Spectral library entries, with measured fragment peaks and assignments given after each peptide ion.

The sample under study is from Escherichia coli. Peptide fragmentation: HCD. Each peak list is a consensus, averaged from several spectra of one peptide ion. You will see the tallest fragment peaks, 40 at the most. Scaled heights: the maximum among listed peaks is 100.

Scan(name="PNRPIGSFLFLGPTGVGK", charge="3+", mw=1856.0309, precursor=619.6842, peakList={120.081: (93, "immonium F"), 129.102: (21, "y1-H2O"), 130.086: (8, "y1-NH3"), 136.076: 26, 147.113: (12, "y1"), 175.119: 17, 183.149: (12, "PI-CO internal"), 197.128: 8, 201.123: 9, 204.135: (13, "y2"), 207.113: (14, "SF-CO internal"), 211.144: (8, "PI internal"), 233.165: 24, 235.107: (11, "SF internal"), 249.160: 10, 279.666: (8, "y6++"), 327.203: 9, 360.225: (14, "y4"), 361.700: (7, "b7++"), 368.203: (8, "b3"), 384.224: 12, 421.237: 17, 426.231: (8, "b8-H2O++"), 435.235: (34, "b8++"), 477.780: 23, 491.777: (20, "b9++"), 551.312: 8, 558.325: (31, "y6"), 565.311: (9, "b10++"), 615.346: (100, "y7"), 704.385: (9, "b7-H2O"), 722.395: (14, "b7"), 728.431: (43, "y8"), 841.468: (14, "a8"), 869.463: (43, "b8"), 875.499: (30, "y9"), 954.551: (15, "a9"), 982.547: (41, "b9"), 1101.619: (8, "a10"), 1129.615: (19, "b10")})
Probability correct: 0.99